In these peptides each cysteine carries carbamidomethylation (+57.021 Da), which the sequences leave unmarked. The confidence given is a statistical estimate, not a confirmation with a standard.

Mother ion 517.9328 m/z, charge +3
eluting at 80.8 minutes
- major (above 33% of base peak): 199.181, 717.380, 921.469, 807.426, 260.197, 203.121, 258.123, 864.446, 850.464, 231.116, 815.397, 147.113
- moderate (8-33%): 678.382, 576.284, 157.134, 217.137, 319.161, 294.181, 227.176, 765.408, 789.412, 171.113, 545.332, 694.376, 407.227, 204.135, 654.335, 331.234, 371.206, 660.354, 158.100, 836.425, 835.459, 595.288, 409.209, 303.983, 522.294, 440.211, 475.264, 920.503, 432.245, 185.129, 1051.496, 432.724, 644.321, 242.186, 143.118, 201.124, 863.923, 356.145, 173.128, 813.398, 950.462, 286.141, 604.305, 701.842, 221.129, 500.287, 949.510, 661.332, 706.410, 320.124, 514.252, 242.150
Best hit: MLSAEALAEEFGRK
How sure: probable
Competing matches: n/a
Mods: none
Elemental formula: C67H110N18O22S
Calculated mass: 1550.7763 Da
Cleavages seen: 4 of 13
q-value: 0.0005
Taxon: Bos taurus
Measured neutral mass: 1550.777 Da
Order not fixed by the main ion series: M1-L2, S3-A6, A8-R13
Fragment ions: y1+ (147.113); a2+ (217.137); y12++ (654.335); y7+ (836.425); y8++ (475.264); y8+ (949.510)
Looks chimeric with: LGFGDLIDGK/2 at m/z 517.78, with b2+ (171.113); y2+ (204.135); y3+ (319.161); y4+ (432.245); y5+ (545.332); y6+ (660.354); y7+ (717.380); y8+ (864.446); y9+ (921.469)

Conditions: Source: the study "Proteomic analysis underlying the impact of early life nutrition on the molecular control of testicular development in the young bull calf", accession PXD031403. Sample origin: Bos taurus. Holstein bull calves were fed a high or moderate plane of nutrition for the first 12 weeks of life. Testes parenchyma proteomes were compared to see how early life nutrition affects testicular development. Protease used: trypsin. Measured on Q Exactive (HCD).